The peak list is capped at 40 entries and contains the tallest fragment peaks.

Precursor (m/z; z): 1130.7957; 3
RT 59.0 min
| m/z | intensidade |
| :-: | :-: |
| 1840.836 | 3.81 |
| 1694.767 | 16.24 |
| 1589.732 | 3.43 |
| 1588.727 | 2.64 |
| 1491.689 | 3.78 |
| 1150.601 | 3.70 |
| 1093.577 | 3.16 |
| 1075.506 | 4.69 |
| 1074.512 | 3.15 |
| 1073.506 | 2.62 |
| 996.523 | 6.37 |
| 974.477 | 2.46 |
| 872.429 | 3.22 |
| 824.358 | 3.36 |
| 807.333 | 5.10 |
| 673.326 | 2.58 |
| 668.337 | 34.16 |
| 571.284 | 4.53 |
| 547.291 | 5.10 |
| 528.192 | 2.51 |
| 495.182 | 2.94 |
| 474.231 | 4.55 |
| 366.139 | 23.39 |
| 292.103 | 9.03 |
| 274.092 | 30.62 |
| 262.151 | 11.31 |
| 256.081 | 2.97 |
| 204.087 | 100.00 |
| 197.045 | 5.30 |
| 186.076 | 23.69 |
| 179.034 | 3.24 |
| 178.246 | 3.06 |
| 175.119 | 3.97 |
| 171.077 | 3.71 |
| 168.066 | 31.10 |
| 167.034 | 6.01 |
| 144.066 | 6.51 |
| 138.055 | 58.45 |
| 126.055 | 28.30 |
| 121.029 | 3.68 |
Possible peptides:
1) FEN(+1897.68)QTGFPPPDSR selected as M+1 | 90%
Modified residues: an N-glycan of composition HexNAc4Hex4Fuc1NeuAc1 on N3
Chemical formula: C139H213N23O74
Monoisotopic mass: 3388.3611 Da
Cleavages seen: 6 of 12
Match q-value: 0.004
From protein: Versican core protein (VCAN, P13611)
Location: 328-340
Neutral mass: 3389.365 Da (M+1 peak)
Marked peaks: y1 at 175.119; y2 at 262.151; y4 at 474.231; y5 at 571.284; y6 at 668.337; y8 at 872.429; b7 at 824.358; b7-17 at 807.333; ox HexNAc fragment at 138.055; ox HexNAc fragment at 144.066; ox HexNAc-2H2O at 168.066; ox HexNAc-H2O at 186.076; ox HexNAc at 204.087; ox NeuAc-H2O at 274.092; ox NeuAc at 292.103; ox HexHexNAc at 366.139; ox Hex2HexNAc at 528.192; Y0 at 1491.689; Y1 at 1694.767; Y1+Fuc at 1840.836

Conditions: Source species: Homo sapiens. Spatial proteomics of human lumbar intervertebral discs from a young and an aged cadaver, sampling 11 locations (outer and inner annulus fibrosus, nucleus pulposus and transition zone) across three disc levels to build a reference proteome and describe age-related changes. Pulverised disc tissue extracted with 4M GuHCl, ethanol precipitated, reduced/alkylated, trypsin/LysC digested, high-pH reversed-phase fractionated into 4 fractions; nanoLC C18 50 cm, Orbitrap Fusion Lumos, positive DDA, HCD, label-free MaxQuant LFQ. The sample: material: intervertebral disc; extract: 4M guanidine hydrochloride extract, tryptic peptides; fraction: high pH reversed-phase fraction 2. Proteolytic enzyme: trypsin. Fragmentation by HCD; spectra measured on Orbitrap Fusion Lumos.